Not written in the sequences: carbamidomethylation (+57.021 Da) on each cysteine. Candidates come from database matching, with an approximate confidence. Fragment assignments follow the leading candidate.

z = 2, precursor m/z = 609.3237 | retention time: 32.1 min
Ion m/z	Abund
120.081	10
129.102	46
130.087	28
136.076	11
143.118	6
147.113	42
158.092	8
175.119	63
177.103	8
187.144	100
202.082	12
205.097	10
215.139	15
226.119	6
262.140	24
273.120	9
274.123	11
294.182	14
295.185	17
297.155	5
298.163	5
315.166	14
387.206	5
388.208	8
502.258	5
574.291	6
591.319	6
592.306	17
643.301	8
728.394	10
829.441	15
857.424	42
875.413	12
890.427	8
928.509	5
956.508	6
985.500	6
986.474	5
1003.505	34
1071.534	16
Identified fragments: 147.113 [y(1) +K] | 262.140 [y(2) +D] | 890.427 [y(7)] | 1003.505 [y(8) +L] | 502.258 [y(8)++] | 215.139 [b(2) +TI] | 728.394 [b(6)] | 956.508 [b(8) +EV] | 1071.534 [b(9) +D] | 129.102 [y(1)-H2O] | 130.087 [y(1)-NH3] | 985.500 [y(8)-H2O] | 986.474 [y(8)-NH3] | 187.144 [a(2)] | 928.509 [a(8)]
Peptide: TILERDEVDK, 0.99
Mods: none
Molecular formula: C51H88N14O20
Protein match: Cytidylate kinase (cmk, Q73KY7)
Neutral mass: 1216.633 Da
Residues whose order the peaks leave open: T1-I2, E4-D6, E7-V8

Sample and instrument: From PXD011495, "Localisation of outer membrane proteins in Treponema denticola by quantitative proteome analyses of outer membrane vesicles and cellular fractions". The biological material was derived from Treponema denticola ATCC 35405. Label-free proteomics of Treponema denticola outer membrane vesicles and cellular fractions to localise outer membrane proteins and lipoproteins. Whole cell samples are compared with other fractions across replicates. Experimental condition: strain: ATCC 35405. The proteins were cleaved with trypsin. Instrument and fragmentation method: Q Exactive, HCD.